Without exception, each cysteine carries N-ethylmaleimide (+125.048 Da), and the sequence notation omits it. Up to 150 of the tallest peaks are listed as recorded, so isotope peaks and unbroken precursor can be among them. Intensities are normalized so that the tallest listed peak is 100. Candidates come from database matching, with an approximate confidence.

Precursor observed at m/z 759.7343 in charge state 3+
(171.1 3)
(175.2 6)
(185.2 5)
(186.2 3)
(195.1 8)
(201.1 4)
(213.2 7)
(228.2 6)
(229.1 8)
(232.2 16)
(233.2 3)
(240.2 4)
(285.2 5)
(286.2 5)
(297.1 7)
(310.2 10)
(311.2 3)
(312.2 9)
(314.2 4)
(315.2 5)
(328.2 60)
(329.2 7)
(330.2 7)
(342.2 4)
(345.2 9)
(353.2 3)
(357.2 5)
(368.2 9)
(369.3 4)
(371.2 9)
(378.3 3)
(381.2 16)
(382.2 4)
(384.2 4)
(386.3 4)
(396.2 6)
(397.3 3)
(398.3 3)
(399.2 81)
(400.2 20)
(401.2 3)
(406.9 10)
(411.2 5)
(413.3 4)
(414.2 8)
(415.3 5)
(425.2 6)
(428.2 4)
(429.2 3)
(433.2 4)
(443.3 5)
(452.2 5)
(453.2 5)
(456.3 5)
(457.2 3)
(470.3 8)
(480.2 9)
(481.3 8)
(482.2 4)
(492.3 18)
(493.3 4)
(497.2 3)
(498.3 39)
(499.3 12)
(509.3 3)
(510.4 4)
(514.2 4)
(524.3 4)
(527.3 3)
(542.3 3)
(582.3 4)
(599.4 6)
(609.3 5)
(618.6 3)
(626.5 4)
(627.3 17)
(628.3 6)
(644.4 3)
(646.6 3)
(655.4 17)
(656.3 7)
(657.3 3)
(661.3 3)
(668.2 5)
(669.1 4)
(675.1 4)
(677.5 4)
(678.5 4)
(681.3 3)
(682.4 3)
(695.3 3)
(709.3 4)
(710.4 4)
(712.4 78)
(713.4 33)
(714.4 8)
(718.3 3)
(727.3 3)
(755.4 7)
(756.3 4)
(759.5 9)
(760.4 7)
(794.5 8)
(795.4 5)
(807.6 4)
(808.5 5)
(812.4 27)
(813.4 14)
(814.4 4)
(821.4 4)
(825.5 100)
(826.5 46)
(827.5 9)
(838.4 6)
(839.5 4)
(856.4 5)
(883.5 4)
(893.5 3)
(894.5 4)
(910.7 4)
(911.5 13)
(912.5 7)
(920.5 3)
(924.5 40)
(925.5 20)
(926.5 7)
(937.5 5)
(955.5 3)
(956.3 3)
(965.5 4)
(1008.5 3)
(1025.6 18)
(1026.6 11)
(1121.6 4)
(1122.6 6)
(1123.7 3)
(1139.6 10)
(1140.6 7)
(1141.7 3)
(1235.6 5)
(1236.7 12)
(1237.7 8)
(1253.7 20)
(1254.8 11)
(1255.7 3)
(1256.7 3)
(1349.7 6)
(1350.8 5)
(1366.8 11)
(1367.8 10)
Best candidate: [+42.0106]-LGDAVEQGVINNTVLGYFIGR
Match confidence: moderate
Precursor neutral mass: 2276.181 Da
Assignments: 825.5 = y7 | 399.2 = b4 | 712.4 = y6 | 328.2 = b3 | 826.5 = y7 isotope | 924.5 = y8 | 498.3 = b5 | 713.4 = y6 isotope | 812.4 = b8 | 925.5 = y8 isotope | 400.2 = b4 isotope | 1253.7 = y11 | 1025.6 = y9 | 492.3 = y4 | 627.3 = b6 or y11^2 | 655.4 = y5 | 381.2 = b4-H2O | 232.2 = y2 | 813.4 = b8 isotope | 911.5 = b9 | 1236.7 = y11-NH3 | 499.3 = b5 isotope | 1026.6 = y9 isotope | 1254.8 = y11 isotope | 1366.8 = y12 | 1139.6 = y10 | 1367.8 = y12 isotope | 406.9 = b8^2 | 310.2 = b3-H2O | 345.2 = y3 | 480.2 = b5-H2O | 371.2 = a4 | 195.1 = b2-H2O | 1237.7 = y11-NH3 isotope | 1140.6 = y10 isotope | 755.4 = b7 | 912.5 = b9 isotope | 656.3 = y5 isotope | 213.2 = b2 | 175.2 = y1 | 609.3 = b6-H2O | 493.3 = y4 isotope | 756.3 = b7 isotope | 382.2 = b4-H2O isotope

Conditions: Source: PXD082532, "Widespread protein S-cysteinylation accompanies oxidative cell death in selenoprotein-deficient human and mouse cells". The study covers Homo sapiens and Mus musculus. Experimental condition: extract: in-gel tryptic digest. Proteins were digested with trypsin. Instrument = Orbitrap Fusion Lumos; fragmentation = HCD. The fragment scans are low resolution (about ±0.5 m/z).